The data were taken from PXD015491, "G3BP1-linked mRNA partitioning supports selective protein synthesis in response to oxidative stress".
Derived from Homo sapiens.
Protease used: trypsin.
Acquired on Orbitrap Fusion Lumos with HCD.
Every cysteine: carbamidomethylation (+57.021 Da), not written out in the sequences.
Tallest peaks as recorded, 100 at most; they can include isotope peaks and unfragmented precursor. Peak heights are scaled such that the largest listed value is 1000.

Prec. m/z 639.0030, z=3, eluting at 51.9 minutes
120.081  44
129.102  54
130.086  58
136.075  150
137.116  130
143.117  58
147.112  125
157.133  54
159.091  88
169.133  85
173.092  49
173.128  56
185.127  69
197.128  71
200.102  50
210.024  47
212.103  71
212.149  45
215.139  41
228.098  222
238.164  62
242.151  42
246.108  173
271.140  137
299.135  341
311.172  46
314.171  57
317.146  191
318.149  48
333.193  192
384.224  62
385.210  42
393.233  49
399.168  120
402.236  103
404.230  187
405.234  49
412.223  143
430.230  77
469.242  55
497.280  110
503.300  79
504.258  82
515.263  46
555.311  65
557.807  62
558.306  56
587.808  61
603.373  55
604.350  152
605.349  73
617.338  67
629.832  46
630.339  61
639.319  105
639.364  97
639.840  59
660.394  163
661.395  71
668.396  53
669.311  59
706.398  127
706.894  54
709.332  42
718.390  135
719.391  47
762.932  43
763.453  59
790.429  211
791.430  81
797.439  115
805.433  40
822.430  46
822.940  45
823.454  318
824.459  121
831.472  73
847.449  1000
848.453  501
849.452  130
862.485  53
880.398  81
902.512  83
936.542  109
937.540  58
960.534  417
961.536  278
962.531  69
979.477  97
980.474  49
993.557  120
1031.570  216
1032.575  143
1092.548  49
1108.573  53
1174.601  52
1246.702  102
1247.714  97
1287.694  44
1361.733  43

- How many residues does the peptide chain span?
  Residue count: 17.

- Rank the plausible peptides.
  1. VGNPWDPNVLYGPLHTK[Label:13C(6)15N(2)] | almost certain, 99%

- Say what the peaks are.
  823.454 y7
660.394 y6
136.075 imm(Y)
271.140 b3
137.116 y1-H2O
824.459 y7 13C
936.542 y8
1246.702 y11
979.477 b9
1247.714 y11 13C
159.091 imm(W)
880.398 b8
661.395 y6 13C
238.164 y2-H2O
669.311 b6
937.540 y8 13C
603.373 y5
129.102 a2
1092.548 b10
980.474 b9 13C
393.233 y3
1361.733 y12
805.433 y7-H2O